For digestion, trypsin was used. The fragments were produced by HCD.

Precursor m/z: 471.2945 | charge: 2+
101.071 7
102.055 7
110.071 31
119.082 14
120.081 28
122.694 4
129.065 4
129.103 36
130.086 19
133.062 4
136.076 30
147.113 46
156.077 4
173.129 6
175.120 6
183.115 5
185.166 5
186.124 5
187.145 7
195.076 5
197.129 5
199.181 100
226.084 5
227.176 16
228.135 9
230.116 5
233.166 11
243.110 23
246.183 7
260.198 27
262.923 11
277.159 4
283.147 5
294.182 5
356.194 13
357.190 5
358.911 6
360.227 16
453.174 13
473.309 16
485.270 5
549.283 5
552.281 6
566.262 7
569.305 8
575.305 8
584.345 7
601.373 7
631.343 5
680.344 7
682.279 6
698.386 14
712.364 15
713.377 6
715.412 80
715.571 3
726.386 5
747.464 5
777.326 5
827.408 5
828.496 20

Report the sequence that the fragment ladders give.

The uncharged mass of the precursor at m/z 471.2945 (2+) is 940.574 Da.

y series read C-terminus first; origin at water plus a proton (19.018):
y1 147.113: +128.095 = K
y2 246.183: +99.070 = V
y3 360.227: +114.044 = N
y4 473.309: +113.082 = L/I
y5 601.373: +128.064 = Q
y6 715.412: +114.039 = N
y7 828.496: +113.084 = L/I
Going from the last y ion to the whole peptide (MH+): 113.09 = L/I

Calculated mass 940.571 Da; matched peptide IINQLNVK. Note that the steps do not separate L from I.

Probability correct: 0.90
Could also be: ILNNNILK (prob. 0.10)
Interpreted peaks (best match):
199.181 → a_2
715.412 → y_6
147.113 → y_1
129.103 → y_1-H2O
243.110 → internal NQ
828.496 → y_7
130.086 → y_1-NH3
360.227 → y_3
227.176 → b_2
473.309 → y_4
698.386 → y_6-NH3
356.194 → internal INQ
228.135 → internal IN
584.345 → y_5-NH3
601.373 → y_5
101.071 → Q immonium
246.183 → y_2